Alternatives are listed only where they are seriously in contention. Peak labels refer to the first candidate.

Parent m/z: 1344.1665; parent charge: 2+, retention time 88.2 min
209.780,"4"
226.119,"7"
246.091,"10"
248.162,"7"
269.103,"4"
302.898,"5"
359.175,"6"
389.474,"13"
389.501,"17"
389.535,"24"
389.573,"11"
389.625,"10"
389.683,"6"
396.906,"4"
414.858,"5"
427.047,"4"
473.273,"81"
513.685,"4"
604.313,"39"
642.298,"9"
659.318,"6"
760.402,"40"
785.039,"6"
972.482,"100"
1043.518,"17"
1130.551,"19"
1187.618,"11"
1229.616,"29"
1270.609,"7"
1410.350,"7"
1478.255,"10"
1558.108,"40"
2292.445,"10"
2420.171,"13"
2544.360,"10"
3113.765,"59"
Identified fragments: 248.16 y2+ +TK, 473.27 y4+ +PQ, 604.31 y5+ +M, 760.40 y7+ +GV, 972.48 y9+ +PD, 1043.52 y10+ +A, 1130.55 y11+ +S, 1229.62 y12+ +V, 246.09 b2+ +NM, 359.18 b3+ +I, 659.32 b7+, 642.30 b7-NH3+, 226.12 internal-PQ
ID: NMITGAAQMDGGVLVVSAPDGVMPQTK
Confidence: strong
Not ruled out: nothing close
Theoretical neutral mass: 2686.3128 Da
Mass error: +2.1 ppm
Share of listed intensity explained: 57%
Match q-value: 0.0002
From protein: Elongation factor Tu (tufA, A0A0B7GXP9)
Residues: 91-117
Precursor neutral mass: 2686.318 Da

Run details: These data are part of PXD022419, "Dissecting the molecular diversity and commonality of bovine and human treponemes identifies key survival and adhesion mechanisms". The sample: organism: Treponema phagedenis; material: cell pellet. Protein digestion was performed with trypsin. The instrument used was Q Exactive.